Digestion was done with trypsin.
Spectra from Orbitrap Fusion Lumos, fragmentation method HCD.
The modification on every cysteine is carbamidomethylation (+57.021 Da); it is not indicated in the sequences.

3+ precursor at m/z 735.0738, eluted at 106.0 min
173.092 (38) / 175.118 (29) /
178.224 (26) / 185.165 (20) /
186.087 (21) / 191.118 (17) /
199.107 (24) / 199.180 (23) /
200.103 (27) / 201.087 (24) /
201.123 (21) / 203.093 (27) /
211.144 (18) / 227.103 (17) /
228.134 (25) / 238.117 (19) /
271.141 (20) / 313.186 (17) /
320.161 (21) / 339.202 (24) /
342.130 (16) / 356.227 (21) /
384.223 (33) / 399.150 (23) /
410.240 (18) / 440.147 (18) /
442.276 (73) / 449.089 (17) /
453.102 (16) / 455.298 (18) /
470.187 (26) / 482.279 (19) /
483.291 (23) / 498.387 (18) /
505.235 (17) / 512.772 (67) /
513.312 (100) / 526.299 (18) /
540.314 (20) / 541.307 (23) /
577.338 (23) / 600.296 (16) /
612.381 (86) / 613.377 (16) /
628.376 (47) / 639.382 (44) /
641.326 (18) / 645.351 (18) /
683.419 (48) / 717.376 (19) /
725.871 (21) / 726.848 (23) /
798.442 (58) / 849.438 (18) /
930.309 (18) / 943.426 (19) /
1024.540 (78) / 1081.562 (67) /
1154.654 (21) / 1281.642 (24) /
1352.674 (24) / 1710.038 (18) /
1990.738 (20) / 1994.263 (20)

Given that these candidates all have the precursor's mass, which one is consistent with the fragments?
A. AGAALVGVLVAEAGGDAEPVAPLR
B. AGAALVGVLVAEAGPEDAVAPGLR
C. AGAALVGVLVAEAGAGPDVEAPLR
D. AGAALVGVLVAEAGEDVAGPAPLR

Candidate B.

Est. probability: 99%
Assignments: int(AE-CO) at 173.092, y1+ at 175.118, int(PE-CO) at 199.107, b3+ at 200.103, int(AE) at 201.087, int(PE) at 227.103, b4+ at 271.141, int(GAAL) at 313.186, int(AVAP) at 339.202, int(PED) at 342.130, a5+ at 356.227, b5+ at 384.223, int(GPED) at 399.150, y4+ at 442.276, a6+ at 455.298, b6+ at 483.291, y10++ at 512.772, y5+ at 513.312, b7+ at 540.314, y6+ at 612.381, b8+ at 639.382, y13++ at 641.326, y7+ at 683.419, y15-H2O++ at 717.376, y8+ at 798.442, y10+ at 1024.540, y11+ at 1081.562, y13+ at 1281.642, y14+ at 1352.674